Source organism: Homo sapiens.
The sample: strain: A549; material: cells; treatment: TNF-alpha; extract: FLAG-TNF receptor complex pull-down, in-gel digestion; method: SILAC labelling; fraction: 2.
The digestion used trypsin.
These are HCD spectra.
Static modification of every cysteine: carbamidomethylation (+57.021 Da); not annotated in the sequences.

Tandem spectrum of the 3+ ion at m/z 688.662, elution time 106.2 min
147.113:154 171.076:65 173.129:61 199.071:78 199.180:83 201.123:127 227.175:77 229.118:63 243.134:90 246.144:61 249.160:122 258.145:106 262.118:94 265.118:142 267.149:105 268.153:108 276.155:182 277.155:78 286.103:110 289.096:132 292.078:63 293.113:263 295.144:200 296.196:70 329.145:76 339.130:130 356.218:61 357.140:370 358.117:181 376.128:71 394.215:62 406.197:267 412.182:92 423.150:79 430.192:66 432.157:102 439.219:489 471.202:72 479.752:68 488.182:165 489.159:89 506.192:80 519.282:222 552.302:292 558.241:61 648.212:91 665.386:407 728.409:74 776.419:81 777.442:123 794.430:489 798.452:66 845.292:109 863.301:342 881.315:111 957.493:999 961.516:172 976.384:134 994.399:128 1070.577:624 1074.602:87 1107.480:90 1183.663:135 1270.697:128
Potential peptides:
1. ESSAMCQSLLYELLYEK (99%)
Modified residues: only the fixed ones
Elemental formula: C90H142N20O31S2
Bond coverage: 11 of 16
Protein match: OTU domain-containing protein 4 (OTUD4, Q01804)
Residues: 159-175
Organism: Homo sapiens
Measured neutral mass: 2062.964 Da
Stretches of unproven order: E1-M5, C6-Q7
Explained peaks:
y7	957.493
y8	1070.577
y3	439.219
y6	794.430
y5	665.386
b4-H2O	357.140
b8-H2O	863.301
y4	552.302
LYE internal	406.197
YE internal	293.113
LLYE internal	519.282
y2	276.155
CQS-H2O internal	358.117
b5-H2O	488.182
y1	147.113
YE-CO internal	265.118
y9	1183.663
b9-H2O	976.384
CQ internal	289.096
y10	1270.697
b9	994.399
SL internal	201.123
LY-CO internal	249.160
b8	881.315
b3-H2O	286.103
y2-H2O	258.145
b6-H2O	648.212
EL internal	243.134
b10	1107.480
LL-CO internal	199.180
y6-H2O	776.419
b5	506.192
b2-H2O	199.071
LY internal	277.155
LL internal	227.175
CQS internal	376.128
MC internal	292.078
SL-CO internal	173.129
ELL internal	356.218